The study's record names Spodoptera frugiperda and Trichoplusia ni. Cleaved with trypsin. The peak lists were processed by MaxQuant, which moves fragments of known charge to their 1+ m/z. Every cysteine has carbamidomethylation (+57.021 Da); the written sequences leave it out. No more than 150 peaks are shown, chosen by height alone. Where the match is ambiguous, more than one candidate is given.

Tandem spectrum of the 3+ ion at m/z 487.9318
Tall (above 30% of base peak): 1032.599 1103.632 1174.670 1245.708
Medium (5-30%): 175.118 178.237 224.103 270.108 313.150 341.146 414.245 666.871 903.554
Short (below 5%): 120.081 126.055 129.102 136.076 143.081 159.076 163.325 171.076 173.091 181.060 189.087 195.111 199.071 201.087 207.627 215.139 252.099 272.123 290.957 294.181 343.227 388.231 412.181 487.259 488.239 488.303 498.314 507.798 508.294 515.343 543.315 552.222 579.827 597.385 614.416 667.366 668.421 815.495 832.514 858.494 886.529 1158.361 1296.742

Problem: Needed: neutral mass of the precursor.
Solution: Mass (neutral) 1460.774 Da, computed as (m/z − 1.00728) × 3.

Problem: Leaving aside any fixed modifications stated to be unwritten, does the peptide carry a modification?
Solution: The answer is no.

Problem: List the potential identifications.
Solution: ESAAAEAFAVALRR
Reliability: 0.99

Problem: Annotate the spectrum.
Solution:
mz,ion
120.081,F immonium
143.081,int(AA)
159.076,int(SA)
173.091,int(AE-CO)
175.118,y1
189.087,a2
199.071,b2-H2O
201.087,int(AE)
270.108,b3-H2O
272.123,int(AAE)
341.146,b4-H2O
343.227,y6++
412.181,b5-H2O
498.314,y4-NH3
507.798,y9-H2O++
515.343,y4
543.315,y10-H2O++
597.385,y5-NH3
614.416,y5
666.871,y13++
668.421,y6-NH3
815.495,y7-NH3
832.514,y7
886.529,y8-NH3
903.554,y8
1032.599,y9
1103.632,y10
1174.670,y11
1245.708,y12